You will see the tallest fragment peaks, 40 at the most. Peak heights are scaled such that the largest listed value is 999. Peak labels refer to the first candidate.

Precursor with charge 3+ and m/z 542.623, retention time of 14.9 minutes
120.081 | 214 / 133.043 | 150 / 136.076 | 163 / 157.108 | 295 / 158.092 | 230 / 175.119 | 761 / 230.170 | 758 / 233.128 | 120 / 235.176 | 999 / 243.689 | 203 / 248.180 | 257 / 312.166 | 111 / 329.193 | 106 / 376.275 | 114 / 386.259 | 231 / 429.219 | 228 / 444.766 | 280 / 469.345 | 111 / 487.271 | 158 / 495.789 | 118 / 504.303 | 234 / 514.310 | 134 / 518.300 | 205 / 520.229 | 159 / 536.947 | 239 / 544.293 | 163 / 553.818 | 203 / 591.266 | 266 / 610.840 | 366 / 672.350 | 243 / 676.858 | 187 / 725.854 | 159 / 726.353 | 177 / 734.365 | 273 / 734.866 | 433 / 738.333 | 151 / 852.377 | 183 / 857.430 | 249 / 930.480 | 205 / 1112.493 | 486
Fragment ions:
- 175.119: y1 +R
- 520.229: y4 +NC(+57.02)A
- 591.266: y5 +A
- 738.333: y6 +F
- 852.377: y7 +N
- 1112.493: y9 +PY
- 444.766: b5 2+
- 518.300: b6 2+ +F
- 553.818: b7 2+ +A
- 610.840: b8 2+ +N
- 157.108: y1-H2O
- 158.092: y1-NH3
- 536.947: precursor-NH3 3+
- 120.081: imm(F)
- 133.043: imm(C(cam))
- 136.076: imm(Y)
- 230.170: whole tag
Best match: RK(+229.16)PYNFANC(+57.02)AR - 0.99
Modifications: a TMT 6/10/11-plex tag on K2 and carbamidomethylation on C9 | Calculated mass: 1624.8459 Da | Intensity explained: 49% | Cleavages seen: 7 of 10 | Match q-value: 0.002 | Stretches of unproven order: R1-K2, P3-Y4, C9-A10

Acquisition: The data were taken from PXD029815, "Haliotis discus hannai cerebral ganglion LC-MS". The sample under study is from Haliotis discus hannai. Sample details: run type: fraction series; material: cerebral ganglion; time of day: 00:00 (group D) and 12:00 (group L) mixed in TMT set. Cleaved with trypsin. The instrument was LTQ FT, and the fragmentation method was HCD.